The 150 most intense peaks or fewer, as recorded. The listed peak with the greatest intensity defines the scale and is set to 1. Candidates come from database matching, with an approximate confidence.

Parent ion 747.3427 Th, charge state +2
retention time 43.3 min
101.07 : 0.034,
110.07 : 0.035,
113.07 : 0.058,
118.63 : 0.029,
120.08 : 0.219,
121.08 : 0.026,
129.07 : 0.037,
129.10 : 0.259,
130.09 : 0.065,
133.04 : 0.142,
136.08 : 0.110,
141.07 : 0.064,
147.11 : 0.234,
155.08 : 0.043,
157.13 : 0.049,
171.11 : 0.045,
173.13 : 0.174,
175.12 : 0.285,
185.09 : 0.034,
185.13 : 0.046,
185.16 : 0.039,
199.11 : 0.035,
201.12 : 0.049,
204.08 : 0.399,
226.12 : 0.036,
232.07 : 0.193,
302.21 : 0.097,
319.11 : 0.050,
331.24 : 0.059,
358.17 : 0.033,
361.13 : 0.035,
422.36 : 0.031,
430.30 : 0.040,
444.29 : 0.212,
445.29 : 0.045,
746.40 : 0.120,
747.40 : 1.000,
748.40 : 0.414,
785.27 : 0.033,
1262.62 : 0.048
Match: C[+57.0215]ASSDDDEALVALK
Confidence: fairly high
Other possibilities: none
Modified residues: carbamidomethylation on C1
Molecular formula: C60H100N16O26S
Precursor mass error: -0.5 ppm
Share of listed intensity explained: 31%
Bond coverage: 5 of 13
Source protein: Uncharacterized protein (PTTT1_LOCUS14250, A0A8J9S3Q2)
Order not shown by the fragments: C1-A2, S4-L10, A12-L13
Peak identities: 147.11 y1, 331.24 y3, 430.30 y4, 1262.62 y12, 232.07 b2, 319.11 b3, 129.10 y1-H2O, 130.09 y1-NH3, 133.04 a1, 204.08 a2, 361.13 internal ASSD

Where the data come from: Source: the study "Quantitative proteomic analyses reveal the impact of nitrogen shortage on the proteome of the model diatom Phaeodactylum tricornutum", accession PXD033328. Organism of origin: Phaeodactylum tricornutum. 20 µg protein stacked in NuPAGE gel, in-gel trypsin digestion, tip-based strong cation exchange into 4 fractions, C18 desalting; nanoLC (Reprosil C18, 140 min gradient) on Q Exactive HF, data-dependent MS/MS. Recorded for this sample: strain: Pt1 CCMP2561; material: cells; time: 7 days. For digestion, trypsin was used. Instrument used: Q Exactive HF. Fragmentation used: HCD.